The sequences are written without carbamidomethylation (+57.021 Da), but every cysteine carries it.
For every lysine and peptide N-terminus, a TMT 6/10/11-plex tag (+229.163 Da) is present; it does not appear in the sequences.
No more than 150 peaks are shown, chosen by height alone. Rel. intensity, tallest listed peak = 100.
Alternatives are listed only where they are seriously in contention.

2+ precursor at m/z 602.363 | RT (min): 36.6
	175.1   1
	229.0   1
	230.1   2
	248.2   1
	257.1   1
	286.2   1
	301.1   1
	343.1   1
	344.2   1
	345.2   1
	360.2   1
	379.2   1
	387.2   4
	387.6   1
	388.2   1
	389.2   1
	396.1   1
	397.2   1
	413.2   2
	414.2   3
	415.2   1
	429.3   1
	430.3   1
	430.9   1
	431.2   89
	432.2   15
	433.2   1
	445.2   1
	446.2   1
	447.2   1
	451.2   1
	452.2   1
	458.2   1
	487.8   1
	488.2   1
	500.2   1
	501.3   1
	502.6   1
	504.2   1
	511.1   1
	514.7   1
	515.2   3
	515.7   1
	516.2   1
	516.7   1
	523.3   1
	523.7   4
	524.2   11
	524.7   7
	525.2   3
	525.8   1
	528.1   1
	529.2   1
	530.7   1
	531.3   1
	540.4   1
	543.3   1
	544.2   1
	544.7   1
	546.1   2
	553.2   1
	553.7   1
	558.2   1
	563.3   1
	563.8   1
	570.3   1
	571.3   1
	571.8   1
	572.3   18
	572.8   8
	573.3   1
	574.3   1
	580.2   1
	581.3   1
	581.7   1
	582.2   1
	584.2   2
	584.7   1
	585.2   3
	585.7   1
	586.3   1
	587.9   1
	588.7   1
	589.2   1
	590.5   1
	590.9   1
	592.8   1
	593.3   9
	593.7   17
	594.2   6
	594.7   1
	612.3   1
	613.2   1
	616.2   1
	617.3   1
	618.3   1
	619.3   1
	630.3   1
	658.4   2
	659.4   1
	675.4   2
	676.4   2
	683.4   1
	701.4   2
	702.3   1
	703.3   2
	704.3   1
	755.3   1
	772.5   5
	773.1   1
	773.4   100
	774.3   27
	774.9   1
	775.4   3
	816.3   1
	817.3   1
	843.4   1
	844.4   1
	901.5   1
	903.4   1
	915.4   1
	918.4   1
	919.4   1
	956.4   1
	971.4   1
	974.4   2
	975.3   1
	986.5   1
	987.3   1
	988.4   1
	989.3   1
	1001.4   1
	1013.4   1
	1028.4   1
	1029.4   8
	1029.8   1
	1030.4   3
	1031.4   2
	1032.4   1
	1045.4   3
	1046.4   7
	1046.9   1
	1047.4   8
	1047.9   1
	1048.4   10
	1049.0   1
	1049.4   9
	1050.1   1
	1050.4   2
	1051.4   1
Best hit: AKDAGQR, 95%
Mods: only the fixed ones
Share of listed intensity explained: 53%
Backbone bonds with an ion: 3 of 6
Peak annotations:
m/z 431.2: y4
m/z 658.4: b2
m/z 773.4: b3
m/z 1029.4: b6
m/z 414.2: y4-NH3
m/z 593.3: prec-H2O++
m/z 415.2: y4-NH3 iso1
m/z 432.2: y4 iso1
m/z 659.4: b2 iso1
m/z 774.3: b3 iso1

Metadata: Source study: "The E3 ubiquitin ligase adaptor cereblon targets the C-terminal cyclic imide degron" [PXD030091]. Species listed for the study: Homo sapiens and Bos taurus. The study maps C-terminal cyclic imide post-translational modifications in proteins and tests whether the E3 ligase adaptor cereblon recognises them as degrons. Proteomes of tissues (red blood cells, bovine lens) and human cell lines were profiled by TMT-labelled quantitative proteomics to see how cereblon regulates these modifications globally. The sample: strain: MM.1S; material: cells. Enzyme used for proteolysis: trypsin. Instrument used: Orbitrap Fusion Lumos. Fragmentation used: CID. Expect fragment mass errors of up to 0.5 m/z.